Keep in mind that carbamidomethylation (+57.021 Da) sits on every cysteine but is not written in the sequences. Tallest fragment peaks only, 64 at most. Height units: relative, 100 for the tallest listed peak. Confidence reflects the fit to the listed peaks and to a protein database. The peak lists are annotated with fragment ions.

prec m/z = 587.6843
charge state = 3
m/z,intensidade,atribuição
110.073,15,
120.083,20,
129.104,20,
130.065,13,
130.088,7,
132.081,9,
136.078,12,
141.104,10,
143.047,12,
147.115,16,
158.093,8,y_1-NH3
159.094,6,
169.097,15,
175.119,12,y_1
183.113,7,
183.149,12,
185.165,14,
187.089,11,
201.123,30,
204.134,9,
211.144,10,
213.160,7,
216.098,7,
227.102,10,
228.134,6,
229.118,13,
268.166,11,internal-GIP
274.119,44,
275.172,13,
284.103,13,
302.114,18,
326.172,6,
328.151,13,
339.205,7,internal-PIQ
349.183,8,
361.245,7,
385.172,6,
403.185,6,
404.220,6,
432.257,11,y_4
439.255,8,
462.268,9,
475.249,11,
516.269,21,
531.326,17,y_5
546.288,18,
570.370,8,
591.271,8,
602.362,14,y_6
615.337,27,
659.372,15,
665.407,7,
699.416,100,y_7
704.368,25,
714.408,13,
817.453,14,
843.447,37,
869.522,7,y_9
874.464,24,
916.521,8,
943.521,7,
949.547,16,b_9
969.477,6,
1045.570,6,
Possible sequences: {"KPTPIQVQGIPAVLSGR": 0.99}
Modified residues: none
Theoretical neutral mass: 1760.0309 Da
Error: +0.1 ppm
Explained intensity: 22%
Bonds covered: 7 of 16
Observed mass: 1760.031 Da

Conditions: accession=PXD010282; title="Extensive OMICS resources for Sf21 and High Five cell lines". Species listed for the study: Spodoptera frugiperda and Trichoplusia ni. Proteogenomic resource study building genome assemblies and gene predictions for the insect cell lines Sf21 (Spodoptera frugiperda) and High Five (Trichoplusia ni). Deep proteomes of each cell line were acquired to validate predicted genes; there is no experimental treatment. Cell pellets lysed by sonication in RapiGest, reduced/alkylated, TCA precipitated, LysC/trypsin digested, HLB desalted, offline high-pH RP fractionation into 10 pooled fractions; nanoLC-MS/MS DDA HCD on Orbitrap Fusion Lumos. Digestion protease: trypsin. The peak lists were processed by MaxQuant, which moves fragments of known charge to their 1+ m/z.